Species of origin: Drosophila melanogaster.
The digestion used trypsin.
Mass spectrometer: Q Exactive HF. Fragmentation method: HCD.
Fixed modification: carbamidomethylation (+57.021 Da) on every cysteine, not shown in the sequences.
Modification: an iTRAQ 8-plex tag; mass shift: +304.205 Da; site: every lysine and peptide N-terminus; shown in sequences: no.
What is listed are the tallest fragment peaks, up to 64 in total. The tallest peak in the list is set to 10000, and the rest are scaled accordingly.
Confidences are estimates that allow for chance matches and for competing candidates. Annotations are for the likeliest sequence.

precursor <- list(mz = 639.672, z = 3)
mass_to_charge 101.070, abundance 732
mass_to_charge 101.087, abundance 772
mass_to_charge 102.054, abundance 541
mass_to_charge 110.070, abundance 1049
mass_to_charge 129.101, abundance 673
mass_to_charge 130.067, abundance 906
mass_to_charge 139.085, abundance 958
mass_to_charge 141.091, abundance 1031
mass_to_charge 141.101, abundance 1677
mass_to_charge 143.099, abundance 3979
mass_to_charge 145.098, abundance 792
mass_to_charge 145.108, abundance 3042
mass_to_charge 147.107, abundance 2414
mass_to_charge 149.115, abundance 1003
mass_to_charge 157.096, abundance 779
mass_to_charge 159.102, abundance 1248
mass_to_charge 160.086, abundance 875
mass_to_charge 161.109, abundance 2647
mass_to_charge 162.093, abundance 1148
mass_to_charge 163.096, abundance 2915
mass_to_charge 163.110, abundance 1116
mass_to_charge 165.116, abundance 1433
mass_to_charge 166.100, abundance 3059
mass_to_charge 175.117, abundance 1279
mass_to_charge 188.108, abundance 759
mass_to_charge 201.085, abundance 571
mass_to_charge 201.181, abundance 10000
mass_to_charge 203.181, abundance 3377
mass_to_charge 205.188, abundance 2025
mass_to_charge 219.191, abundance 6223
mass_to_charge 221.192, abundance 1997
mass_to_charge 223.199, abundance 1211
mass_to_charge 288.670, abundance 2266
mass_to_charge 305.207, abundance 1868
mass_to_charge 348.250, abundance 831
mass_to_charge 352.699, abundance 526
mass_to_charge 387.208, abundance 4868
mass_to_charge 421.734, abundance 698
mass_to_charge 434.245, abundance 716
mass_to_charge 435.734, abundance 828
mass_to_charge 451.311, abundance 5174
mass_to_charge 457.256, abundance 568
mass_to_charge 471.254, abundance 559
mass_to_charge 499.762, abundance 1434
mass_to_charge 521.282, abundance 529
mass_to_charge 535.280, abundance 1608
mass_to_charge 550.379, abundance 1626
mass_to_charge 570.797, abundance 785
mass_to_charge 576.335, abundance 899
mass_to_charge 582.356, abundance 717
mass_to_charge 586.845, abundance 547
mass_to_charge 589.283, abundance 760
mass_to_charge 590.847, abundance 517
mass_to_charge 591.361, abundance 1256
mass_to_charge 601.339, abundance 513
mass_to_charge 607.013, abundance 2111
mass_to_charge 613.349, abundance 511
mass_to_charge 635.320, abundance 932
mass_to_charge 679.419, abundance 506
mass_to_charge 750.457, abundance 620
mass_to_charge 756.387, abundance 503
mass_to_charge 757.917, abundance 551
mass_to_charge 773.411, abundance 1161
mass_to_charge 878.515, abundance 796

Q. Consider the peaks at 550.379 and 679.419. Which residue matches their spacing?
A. Gap of 129.040 observed, consistent with residue mass 129.043 for glutamate (E).

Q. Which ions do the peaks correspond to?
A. y1 +K = 451.311 | y2 +V = 550.379 | y3 +E = 679.419 | y4 +A = 750.457 | y6 +GA = 878.515 | b2 +RD = 576.335 | b2++ = 288.670 | b3++ +Q = 352.699 | b4-H3PO4 = 773.411 | b4-H3PO4++ = 387.208 | b5-H3PO4++ = 435.734 | b6-H3PO4++ = 471.254 | b7-H3PO4++ = 499.762 | b8-H3PO4++ = 535.280 | b9-H3PO4++ = 570.797 | b10-H3PO4++ = 635.320 | precursor-H3PO4+++ = 607.013 | imm(Q) = 101.070 | imm(E) = 102.054 | tag ion = 305.207

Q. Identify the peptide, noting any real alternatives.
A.
1. RDQS[Phospho]PAGAAEVK [99%]

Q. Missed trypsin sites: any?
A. 1 skipped, after R1.

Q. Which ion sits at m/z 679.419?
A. That's y3 at m/z 679.419, in other words the last 3 residues (EVK), charge 1+.

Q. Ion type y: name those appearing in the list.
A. y1, y2, y3, y4 and y6.

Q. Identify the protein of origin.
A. Uncharacterized protein, isoform T (CG3950, M9PDW8), residues 2665 to 2676; it is shared, with other genes numbering 2.